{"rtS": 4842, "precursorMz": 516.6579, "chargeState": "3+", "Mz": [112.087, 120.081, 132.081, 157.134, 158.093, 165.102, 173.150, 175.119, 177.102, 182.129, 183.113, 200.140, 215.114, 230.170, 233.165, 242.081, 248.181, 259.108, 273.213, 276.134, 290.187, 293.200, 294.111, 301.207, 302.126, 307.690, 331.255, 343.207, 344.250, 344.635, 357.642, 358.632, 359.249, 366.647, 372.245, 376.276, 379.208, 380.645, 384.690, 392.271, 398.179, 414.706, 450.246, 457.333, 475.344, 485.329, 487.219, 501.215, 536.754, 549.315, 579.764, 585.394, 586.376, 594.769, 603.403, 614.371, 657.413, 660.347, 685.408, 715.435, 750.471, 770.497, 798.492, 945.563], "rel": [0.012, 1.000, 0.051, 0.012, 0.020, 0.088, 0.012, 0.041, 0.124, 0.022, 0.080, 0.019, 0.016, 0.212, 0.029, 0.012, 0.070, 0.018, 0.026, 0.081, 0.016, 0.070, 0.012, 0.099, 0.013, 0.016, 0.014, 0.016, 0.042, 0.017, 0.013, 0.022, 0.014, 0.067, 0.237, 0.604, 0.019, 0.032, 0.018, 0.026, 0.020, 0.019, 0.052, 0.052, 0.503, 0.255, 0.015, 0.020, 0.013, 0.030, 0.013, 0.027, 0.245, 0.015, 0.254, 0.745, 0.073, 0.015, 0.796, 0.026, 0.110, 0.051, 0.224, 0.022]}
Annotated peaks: y1 (376.28), y2 (475.34), y3 (603.40), y4 (750.47), b1 (301.21), b2 (372.25), b3 (485.33), b4 (614.37), b5 (685.41), b6 (798.49), b7 (945.56), y1-NH3 (359.25), y3-H2O (585.39), y3-NH3 (586.38), a1 (273.21), a2 (344.25), a3 (457.33), a5 (657.41), a6 (770.50), int(FQ) (276.13), F immonium (120.08), tag ion (230.17)
Possible identities:
1) [+229.1629]-AAIEALFQVK[+229.1629], probability 99%
Precursor mass error: +1.9 ppm; Intensity explained: 82%; Backbone bonds with an ion: 9 of 9; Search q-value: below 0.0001; From protein: Large ribosomal subunit protein uL23 (rplW, Q31L09); Protein positions: 46-55; Organism: Synechococcus elongatus; Observed mass: 1546.952 Da

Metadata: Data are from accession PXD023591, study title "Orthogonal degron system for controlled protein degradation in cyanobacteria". The sample was taken from Synechococcus elongatus PCC 7942 = FACHB-805. Sample details: strain: PCC 7942; method: TMT labelling, nanoLC-MS/MS Q Exactive HF-X, HCD DDA; mixed conditions: uninduced, 2 h induced, 4 h induced degron system (3 replicates each). Protein digestion was performed with trypsin.